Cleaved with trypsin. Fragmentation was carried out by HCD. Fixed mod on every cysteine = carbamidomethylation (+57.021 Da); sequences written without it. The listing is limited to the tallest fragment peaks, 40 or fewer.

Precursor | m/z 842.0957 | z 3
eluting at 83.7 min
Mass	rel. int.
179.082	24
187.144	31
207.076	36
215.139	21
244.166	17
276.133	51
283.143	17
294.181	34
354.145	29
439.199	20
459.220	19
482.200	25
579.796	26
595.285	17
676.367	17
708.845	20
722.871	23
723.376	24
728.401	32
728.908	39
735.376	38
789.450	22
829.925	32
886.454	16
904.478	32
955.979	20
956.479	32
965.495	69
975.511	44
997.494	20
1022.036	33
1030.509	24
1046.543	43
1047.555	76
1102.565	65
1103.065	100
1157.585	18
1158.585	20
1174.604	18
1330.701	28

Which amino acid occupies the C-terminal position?
Residue: lysine (K).

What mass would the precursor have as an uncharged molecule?
2523.265 Da; that is (m/z − 1.00728) times 3.

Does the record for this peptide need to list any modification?
Yes, this peptide has carbamylation on the N-terminus.

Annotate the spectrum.
a1 = 179.082, b1 = 207.076, y2 = 244.166, b2 = 354.145, b3 = 482.200, b4 = 595.285, y12^2 = 722.871, y12^2 iso1 = 723.376, y14^2 = 829.925, y15^2 = 886.454, y17-18^2 = 956.479, b8 = 965.495, y18^2 = 1022.036, y8 = 1047.555, y11 = 1330.701

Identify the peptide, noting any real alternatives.
(+43.01)-YFQIGTIVDNPADFYHSRIPK, very strong, 99%

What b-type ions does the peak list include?
b1, b2, b3, b4 and b8.

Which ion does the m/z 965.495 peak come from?
mz=965.495; ion=b8; description=the first 8 residues (YFQIGTIV), charge 1+

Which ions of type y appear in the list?
y2, y8, y11, y12, y14, y15 and y18.